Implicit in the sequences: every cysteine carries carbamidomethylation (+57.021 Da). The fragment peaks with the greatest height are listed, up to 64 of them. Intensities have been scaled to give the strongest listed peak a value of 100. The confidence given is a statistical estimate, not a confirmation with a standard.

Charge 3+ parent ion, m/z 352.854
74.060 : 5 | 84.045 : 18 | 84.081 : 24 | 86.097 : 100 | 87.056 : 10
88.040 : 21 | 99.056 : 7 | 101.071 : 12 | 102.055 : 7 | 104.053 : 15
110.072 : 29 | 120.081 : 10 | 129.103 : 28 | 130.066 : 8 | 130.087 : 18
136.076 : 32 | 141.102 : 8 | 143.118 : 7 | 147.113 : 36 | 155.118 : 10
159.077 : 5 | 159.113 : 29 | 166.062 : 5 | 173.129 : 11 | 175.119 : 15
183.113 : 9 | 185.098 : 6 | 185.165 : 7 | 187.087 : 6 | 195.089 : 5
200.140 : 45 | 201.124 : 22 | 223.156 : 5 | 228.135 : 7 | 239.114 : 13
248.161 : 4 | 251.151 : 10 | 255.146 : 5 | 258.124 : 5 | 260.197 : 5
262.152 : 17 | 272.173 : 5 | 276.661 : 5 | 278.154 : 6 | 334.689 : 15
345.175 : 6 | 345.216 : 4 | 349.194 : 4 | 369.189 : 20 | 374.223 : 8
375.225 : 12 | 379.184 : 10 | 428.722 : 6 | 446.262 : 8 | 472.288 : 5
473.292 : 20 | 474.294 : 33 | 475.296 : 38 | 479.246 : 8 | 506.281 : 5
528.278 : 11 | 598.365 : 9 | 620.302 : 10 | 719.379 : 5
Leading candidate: VTHELQAMK [almost certain, 99%]
Mods: none
Elemental formula: C45H77N13O14S
Monoisotopic mass: 1055.5434 Da
Share of listed intensity explained: 41%
Backbone bonds with an ion: 6 of 8
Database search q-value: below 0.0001
From protein: 26S proteasome regulatory subunit 6A (Psmc3, O88685)
Position in protein: 65-73
Protein's organism: Mus musculus
Observed mass: 1055.540 Da
Stretches of unproven order: E4-Q6
Fragment ions:
- 74.06: y1++
- 84.05: E-H2O immonium
- 84.08: K-NH3 immonium
- 86.10: L/I immonium
- 101.07: Q immonium
- 102.06: E immonium
- 104.05: M immonium
- 110.07: H immonium
- 129.10: y1-H2O
- 130.09: y1-NH3
- 147.11: y1
- 173.13: a2
- 183.11: b2-H2O
- 201.12: b2
- 278.15: y2
- 349.19: y3
- 428.72: y7++
- 479.25: y8++
- 719.38: y6

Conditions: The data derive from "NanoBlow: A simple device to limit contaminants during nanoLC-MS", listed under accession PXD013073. Species of origin: Mus musculus. The sample: material: brain tryptic digest; dose: 100 ng peptide injected. The peptides come from proteins digested with trypsin. Acquisition details: instrument Q Exactive, fragmentation HCD.